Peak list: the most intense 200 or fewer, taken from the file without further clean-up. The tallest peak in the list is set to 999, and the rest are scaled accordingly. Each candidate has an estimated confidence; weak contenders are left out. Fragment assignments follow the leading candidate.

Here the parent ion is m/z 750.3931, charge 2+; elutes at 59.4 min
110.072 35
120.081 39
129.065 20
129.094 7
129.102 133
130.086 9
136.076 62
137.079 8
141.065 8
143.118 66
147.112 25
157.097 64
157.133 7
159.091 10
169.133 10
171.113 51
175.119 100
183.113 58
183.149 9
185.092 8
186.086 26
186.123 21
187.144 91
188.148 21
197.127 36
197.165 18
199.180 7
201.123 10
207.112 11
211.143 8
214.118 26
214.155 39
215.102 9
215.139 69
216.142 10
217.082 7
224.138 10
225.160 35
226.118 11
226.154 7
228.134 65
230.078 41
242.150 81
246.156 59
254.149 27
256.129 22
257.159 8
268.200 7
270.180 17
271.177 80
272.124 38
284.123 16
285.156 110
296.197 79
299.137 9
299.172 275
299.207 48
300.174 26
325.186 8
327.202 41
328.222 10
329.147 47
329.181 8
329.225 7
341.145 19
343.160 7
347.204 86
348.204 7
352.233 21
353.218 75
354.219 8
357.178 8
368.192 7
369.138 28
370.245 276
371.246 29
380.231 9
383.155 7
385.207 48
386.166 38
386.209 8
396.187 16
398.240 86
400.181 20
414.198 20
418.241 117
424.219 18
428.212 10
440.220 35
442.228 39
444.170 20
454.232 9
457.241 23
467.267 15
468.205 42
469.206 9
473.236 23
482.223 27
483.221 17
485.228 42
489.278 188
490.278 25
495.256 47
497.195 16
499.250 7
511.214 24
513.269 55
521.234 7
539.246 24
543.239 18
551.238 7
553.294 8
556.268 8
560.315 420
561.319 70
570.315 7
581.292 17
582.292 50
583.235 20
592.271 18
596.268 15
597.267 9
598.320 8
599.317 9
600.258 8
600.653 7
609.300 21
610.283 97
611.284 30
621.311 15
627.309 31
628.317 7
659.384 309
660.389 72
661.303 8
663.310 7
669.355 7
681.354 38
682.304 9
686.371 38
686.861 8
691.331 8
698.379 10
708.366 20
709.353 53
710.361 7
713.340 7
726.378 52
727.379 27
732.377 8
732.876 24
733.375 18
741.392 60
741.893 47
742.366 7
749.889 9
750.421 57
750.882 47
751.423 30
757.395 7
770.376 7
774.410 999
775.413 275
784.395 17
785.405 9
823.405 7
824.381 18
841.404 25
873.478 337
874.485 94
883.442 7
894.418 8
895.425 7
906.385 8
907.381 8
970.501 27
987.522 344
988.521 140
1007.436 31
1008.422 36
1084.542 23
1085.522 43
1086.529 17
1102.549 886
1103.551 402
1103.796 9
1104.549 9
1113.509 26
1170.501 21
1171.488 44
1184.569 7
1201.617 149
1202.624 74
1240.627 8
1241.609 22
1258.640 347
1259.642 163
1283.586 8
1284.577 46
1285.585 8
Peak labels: y1 at 175.119 | y2 at 246.156 | y3 at 347.204 | y4 at 418.241 | y5 at 489.278 | y6 at 560.315 | y7 at 659.384 | y8 at 774.410 | y9 at 873.478 | y10 at 987.522 | y11 at 1102.549 | y12 at 1201.617 | y13 at 1258.640 | y14 2+ at 686.371 | b2 at 129.065 | b3 at 242.150 | b4 at 299.172 | b5 at 398.240 | b6 at 513.269 | b7 at 627.309 | b8 at 726.378 | b9 at 841.404 | y10-NH3 at 970.501 | y11-H2O at 1084.542 | y11-NH3 at 1085.522 | y13-H2O at 1240.627 | y13-NH3 at 1241.609 | y13-NH3 2+ at 621.311 | b3-H2O at 224.138 | b5-H2O at 380.231 | b6-H2O at 495.256 | b7-H2O at 609.300 | b7-NH3 at 610.283 | b8-H2O at 708.366 | b8-NH3 at 709.353 | b9-NH3 at 824.381 | a3 at 214.155 | a4 at 271.177 | a5 at 370.245 | a7 at 599.317 | a8 at 698.379 | prec-H2O 2+ at 741.392 | internal-GV-CO at 129.102 | internal-GI-CO at 143.118 | internal-GV at 157.097 | internal-GI at 171.113 | internal-NV-CO at 186.123 | internal-NV at 214.118 | internal-VD at 215.102 | internal-GIG at 228.134 | internal-DN at 230.078 | internal-IGV at 270.180 | internal-GVD at 272.124 | internal-GIGV at 327.202 | internal-VDN at 329.147 | internal-DVAA at 357.178 | internal-IGVD at 385.207 | internal-GVDN at 386.166 | internal-VDNV at 428.212 | internal-DNVD at 444.170 | b4 M+1 at 300.174 | y3 M+1 at 348.204 | a5 M+1 at 371.246 | internal-IGVD M+1 at 386.209 | y5 M+1 at 490.278 | y6 M+1 at 561.319 | b7-NH3 M+1 at 611.284 | b7 M+1 at 628.317 | y7 M+1 at 660.389 | b8-NH3 M+1 at 710.361 | b8 M+1 at 727.379 | prec-H2O 2+ M+1 at 741.893 | y8 M+1 at 775.413 | y9 M+1 at 874.485 | y10 M+1 at 988.521 | y11-NH3 M+1 at 1086.529 | y11 M+1 at 1103.551 | y11 M+2 at 1104.549 | y12 M+1 at 1202.624 | y13 M+1 at 1259.642
Peptide call: AGIGVDNVDVAAATAR (99%)
Modified residues: none
Molecular formula: C62H106N20O23
Explained intensity: 77%
Precursor neutral mass: 1498.772 Da

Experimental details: Species sampled: Methylocystis hydrogenophila. Conditions of this sample: strain: SC2; material: cells. Proteins were cut into peptides with trypsin. Tandem mass spectra were obtained on Q Exactive.